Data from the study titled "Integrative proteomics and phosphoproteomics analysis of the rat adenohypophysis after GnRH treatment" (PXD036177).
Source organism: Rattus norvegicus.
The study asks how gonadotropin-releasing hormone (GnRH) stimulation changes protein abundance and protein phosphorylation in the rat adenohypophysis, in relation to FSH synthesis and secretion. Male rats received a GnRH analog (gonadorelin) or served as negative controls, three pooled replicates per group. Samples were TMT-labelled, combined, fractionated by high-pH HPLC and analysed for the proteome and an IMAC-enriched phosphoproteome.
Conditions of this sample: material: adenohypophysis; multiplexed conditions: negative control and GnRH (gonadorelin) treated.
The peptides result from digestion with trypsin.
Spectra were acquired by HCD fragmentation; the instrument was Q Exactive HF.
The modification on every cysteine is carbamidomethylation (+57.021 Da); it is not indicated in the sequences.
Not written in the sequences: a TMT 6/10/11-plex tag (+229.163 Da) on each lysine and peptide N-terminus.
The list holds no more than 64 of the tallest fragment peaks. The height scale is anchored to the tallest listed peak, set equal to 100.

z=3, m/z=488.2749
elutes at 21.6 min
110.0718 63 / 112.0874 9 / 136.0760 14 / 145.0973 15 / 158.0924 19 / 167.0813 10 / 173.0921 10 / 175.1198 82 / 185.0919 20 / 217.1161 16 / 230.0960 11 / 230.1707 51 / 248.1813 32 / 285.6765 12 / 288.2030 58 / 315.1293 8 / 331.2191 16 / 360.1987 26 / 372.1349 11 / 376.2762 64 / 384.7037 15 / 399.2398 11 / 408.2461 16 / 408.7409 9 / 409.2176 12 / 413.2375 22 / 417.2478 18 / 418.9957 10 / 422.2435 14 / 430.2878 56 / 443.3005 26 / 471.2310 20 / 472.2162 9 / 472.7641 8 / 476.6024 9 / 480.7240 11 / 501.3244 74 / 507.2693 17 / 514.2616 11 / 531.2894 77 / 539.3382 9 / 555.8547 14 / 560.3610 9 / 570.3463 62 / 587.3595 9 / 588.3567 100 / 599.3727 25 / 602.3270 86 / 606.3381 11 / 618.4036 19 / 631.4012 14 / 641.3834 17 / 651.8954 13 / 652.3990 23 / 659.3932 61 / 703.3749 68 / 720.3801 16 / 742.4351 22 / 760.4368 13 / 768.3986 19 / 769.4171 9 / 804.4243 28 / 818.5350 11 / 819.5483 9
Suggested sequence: TVASATTANEIR
Match probability: 0.99
Mods: only the fixed ones | Calculated mass: 1461.7990 Da | Precursor mass error: +2.6 ppm | Precursor neutral mass: 1461.803 Da
Ions assigned: 588.3567 b(4)+, 602.3270 y(5)+, 175.1198 y(1)+, 531.2894 y(4)+, 501.3244 b(3)+, 703.3749 y(6)+, 570.3463 b(4)-H2O+, 659.3932 b(5)+, 288.2030 y(2)+, 430.2878 b(2)+, 230.1707 whole tag, 804.4243 y(7)+, 742.4351 b(6)-H2O+, 158.0924 y(1)-NH3+, 417.2478 y(3)+, 641.3834 b(5)-H2O+, 331.2191 b(1)+, 145.0973 int AT-CO, 631.4012 a(5)+, 760.4368 b(6)+, 399.2398 y(3)-H2O+, 514.2616 y(4)-NH3+, 173.0921 int AT, 112.0874 R-NH3 immonium, 560.3610 a(4)+, 315.1293 int ANE